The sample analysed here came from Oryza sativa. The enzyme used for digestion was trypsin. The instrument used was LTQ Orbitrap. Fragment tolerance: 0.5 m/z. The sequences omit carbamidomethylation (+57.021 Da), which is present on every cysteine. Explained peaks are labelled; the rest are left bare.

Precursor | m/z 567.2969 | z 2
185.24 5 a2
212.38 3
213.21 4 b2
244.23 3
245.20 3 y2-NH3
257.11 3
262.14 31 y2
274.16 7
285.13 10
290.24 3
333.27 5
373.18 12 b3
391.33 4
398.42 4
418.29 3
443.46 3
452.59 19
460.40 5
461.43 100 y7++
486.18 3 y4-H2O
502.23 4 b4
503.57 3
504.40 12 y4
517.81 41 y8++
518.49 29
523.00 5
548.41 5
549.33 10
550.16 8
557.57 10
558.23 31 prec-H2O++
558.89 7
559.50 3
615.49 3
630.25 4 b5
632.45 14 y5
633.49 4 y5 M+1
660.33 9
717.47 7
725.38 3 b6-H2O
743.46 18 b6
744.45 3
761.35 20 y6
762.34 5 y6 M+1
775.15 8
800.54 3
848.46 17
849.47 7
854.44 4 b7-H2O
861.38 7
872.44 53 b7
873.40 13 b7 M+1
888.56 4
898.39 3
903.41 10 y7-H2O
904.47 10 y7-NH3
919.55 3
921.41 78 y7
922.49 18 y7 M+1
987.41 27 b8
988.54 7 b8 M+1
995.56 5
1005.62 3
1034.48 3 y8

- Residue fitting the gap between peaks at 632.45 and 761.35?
  Delta = 128.90; match: glutamate (E) (residue mass 129.04).

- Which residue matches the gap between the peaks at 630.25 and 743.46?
  Here the gap is 113.21, a match for leucine or isoleucine (L/I) with its residue mass of 113.08.

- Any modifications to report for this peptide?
  No modification to report.

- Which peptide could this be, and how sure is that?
  1. VLCEKLEDK | 99%

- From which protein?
  ubiquitinyl hydrolase 1 (LOC_Os11g36470, Q2R2A3), residues 288 to 296; the same sequence is also encoded elsewhere (other genes: 5).

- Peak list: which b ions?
  b2, b3, b4, b5, b6, b7 and b8.

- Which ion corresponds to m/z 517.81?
  Ion: y8++. m/z: 517.81. Corresponds to the last 8 residues (LCEKLEDK), charge 2+.

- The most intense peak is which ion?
  Peak at m/z 461.43, assigned y7++: the last 7 residues (CEKLEDK), charge 2+.